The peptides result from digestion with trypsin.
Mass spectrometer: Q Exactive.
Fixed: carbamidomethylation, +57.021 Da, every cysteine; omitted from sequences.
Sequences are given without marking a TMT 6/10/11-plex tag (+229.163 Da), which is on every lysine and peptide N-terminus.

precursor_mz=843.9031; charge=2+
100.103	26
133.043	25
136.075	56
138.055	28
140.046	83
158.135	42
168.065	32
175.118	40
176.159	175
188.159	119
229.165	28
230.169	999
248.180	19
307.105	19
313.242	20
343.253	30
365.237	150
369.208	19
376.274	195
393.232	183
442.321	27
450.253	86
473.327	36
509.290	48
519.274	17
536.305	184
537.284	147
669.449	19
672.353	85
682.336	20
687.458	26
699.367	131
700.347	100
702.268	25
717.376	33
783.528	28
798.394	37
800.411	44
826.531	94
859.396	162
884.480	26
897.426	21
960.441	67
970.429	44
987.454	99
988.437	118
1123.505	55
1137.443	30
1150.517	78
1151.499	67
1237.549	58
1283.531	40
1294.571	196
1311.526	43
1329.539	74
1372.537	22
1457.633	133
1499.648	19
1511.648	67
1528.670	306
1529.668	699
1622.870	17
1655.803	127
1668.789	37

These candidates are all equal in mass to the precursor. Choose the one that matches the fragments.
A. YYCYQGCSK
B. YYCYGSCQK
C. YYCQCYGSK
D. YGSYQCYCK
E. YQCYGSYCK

D (YGSYQCYCK). Matching the b and y ions to the spectrum gives 4 for A, 4 for B, 4 for C, 15 for D and 8 for E.

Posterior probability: 99%
Interpreted peaks: 133.04 is immonium C(cam), 136.08 is immonium Y, 230.17 is tag ion, 365.24 is a1, 376.27 is y1, 393.23 is b1, 450.25 is b2, 509.29 is a3, 519.27 is b3-H2O, 536.31 is y2, 537.28 is b3, 672.35 is a4, 682.34 is b4-H2O, 699.37 is y3, 700.35 is b4, 859.40 is y4, 960.44 is a6, 970.43 is b6-H2O, 987.45 is y5, 988.44 is b6, 1123.51 is a7, 1150.52 is y6, 1151.50 is b7, 1237.55 is y7, 1283.53 is a8, 1294.57 is y8, 1311.53 is b8